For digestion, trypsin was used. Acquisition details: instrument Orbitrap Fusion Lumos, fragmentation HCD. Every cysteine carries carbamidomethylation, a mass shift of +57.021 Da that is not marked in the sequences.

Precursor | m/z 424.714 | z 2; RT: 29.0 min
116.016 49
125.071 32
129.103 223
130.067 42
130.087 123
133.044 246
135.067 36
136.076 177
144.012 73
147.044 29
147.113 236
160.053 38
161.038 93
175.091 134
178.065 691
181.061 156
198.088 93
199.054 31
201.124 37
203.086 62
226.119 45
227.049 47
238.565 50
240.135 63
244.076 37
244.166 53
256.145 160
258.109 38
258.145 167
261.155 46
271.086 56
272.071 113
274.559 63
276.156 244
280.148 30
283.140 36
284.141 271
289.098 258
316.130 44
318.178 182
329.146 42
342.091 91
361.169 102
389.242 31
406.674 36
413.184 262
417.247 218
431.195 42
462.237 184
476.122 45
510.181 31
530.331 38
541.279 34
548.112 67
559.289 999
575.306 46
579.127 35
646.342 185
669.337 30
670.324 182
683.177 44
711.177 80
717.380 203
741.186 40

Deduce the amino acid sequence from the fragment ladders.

The precursor at m/z 424.714 with charge 2+ has a neutral mass of 847.413 Da.

From the C-terminus, the y series, with water plus one proton (19.018) as its origin:
y1 147.113: +128.095 = K
y2 276.156: +129.043 = E
y3 389.242: +113.086 = L/I
y 575.306: +186.064 = maybe W, or A + D, or E + G; order not shown
y 646.342: +71.036 = A
y 717.380: +71.038 = A
Taking the last y ion from MH+ leaves 131.04 = M

Reading, N- to C-terminus: MAA{186.064}LEK (unresolved stretches are given as masses). Each L may be isoleucine.

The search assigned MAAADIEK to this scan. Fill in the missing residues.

186.064 = AD (calculated 186.064)
The peptide's calculated mass is 847.411 Da.

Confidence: firm, 99%
Peak identities: 276.156 is y2, 147.113 is y1, 129.103 is y1-H2O, 717.380 is y7, 646.342 is y6, 258.145 is y2-H2O, 175.091 is a2, 130.087 is y1-NH3, 203.086 is b2, 575.306 is y5, 389.242 is y3